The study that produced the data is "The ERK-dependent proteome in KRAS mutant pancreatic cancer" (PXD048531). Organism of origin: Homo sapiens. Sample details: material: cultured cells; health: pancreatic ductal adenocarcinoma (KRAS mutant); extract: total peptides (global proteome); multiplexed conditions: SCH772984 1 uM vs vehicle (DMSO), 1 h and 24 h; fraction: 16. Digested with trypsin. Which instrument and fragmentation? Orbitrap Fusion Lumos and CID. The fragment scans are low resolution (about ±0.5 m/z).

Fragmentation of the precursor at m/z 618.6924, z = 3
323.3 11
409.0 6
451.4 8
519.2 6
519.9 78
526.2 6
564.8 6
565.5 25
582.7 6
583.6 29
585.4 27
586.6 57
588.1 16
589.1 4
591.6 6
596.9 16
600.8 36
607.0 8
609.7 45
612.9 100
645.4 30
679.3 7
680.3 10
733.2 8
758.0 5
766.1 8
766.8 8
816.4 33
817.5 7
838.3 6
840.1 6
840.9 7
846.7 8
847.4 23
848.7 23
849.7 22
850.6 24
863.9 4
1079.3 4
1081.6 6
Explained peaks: 451.4 -> y1 +K(+304.21), 609.7 -> b8²⁺, 600.8 -> b8-H2O²⁺, 565.5 -> y2 or b2, 645.4 -> y9²⁺ or b9²⁺, 612.9 -> prec-H2O³⁺
Interpretation: (+304.21)-M(+15.99)INSLPIEANK(+304.21)
Posterior probability: 50%
Measured neutral mass: 1853.055 Da